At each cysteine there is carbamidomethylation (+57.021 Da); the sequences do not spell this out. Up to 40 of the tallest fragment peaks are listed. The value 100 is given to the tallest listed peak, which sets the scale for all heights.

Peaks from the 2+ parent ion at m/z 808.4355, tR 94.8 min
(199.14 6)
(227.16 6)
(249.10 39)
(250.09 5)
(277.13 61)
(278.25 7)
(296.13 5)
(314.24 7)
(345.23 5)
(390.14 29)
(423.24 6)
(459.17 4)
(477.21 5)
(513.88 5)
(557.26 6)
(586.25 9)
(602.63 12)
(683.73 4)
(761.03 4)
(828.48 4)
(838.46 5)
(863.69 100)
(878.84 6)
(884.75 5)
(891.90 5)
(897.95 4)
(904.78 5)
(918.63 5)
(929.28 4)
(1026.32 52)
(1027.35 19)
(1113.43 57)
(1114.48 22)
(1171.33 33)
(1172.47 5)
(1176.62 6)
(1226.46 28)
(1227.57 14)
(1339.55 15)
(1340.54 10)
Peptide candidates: {"LYLLSPTLEYFEK": "firm, 99%"}
PTMs: none; Chemical formula: C79H118N14O22; Calculated monoisotopic mass: 1614.8545 Da; Precursor mass error: +1.2 ppm; Matched intensity: 59%; Bond coverage: 8 of 12; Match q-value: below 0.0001; Species: Filifactor alocis; Neutral mass: 1614.856 Da; Order taken from the database: L1-Y2, L8-E9, F11-K13
Peaks accounted for: 249.10 a2, 277.13 b2, 390.14 b3, 423.24 y3, 513.88 y8++, 557.26 y9++, 586.25 y4, 828.48 y6, 929.28 y7, 1026.32 y8, 1027.35 y8 M+1, 1113.43 y9, 1114.48 y9 M+1, 1226.46 y10, 1227.57 y10 M+1, 1339.55 y11

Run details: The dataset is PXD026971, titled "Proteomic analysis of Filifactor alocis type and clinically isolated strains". Species of origin: Filifactor alocis. Experimental condition: material: cells; medium: fastidious anaerobe agar; time: 3 days; extract: tryptic digest (PreOmics iST). The digest was prepared with trypsin. Measured on Orbitrap Fusion (HCD). Fragment tolerance: 0.5 m/z.